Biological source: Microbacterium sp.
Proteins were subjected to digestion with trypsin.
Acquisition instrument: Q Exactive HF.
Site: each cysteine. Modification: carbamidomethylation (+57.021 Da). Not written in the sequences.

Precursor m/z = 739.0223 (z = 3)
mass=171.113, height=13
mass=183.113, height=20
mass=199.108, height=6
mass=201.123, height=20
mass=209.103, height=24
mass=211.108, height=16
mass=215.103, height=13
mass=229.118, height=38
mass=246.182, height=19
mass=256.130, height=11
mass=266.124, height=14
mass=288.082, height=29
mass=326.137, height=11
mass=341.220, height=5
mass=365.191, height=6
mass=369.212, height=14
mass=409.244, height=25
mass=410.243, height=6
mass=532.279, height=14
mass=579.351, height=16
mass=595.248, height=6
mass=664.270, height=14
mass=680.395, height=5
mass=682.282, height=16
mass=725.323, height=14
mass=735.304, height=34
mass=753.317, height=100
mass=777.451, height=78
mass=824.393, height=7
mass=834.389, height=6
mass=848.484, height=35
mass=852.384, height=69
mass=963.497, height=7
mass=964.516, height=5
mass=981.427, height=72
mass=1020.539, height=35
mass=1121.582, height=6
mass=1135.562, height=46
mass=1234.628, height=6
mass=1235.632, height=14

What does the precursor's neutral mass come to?
2214.045 Da, calculated as (m/z − 1.00728) × 3.

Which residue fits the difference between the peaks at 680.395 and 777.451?
Measured gap 97.056 versus residue mass 97.053: a match to proline (P).

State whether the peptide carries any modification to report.
No modification to report.

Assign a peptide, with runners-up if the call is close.
AHGVDDSAVEVDGDAPTGLYVK [confident, 99%]

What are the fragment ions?
246.182 y2; 409.244 y3; 579.351 y5; 680.395 y6; 777.451 y7; 848.484 y8; 1020.539 y10; 1135.562 y11; 1234.628 y12; 209.103 b2; 266.124 b3; 365.191 b4; 595.248 b6; 682.282 b7; 753.317 b8; 852.384 b9; 981.427 b10; 664.270 b7-H2O; 735.304 b8-H2O; 725.323 a8; 824.393 a9; 171.113 int AV; 199.108 int PT; 201.123 int VE-CO; 211.108 int VE-H2O; 215.103 int VD; 229.118 int VE; 256.130 int PTG; 288.082 int DGD; 369.212 int PTGL; 532.279 int PTGLY

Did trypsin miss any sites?
The peptide contains none.

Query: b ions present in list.
b2, b3, b4, b6, b7, b8, b9 and b10.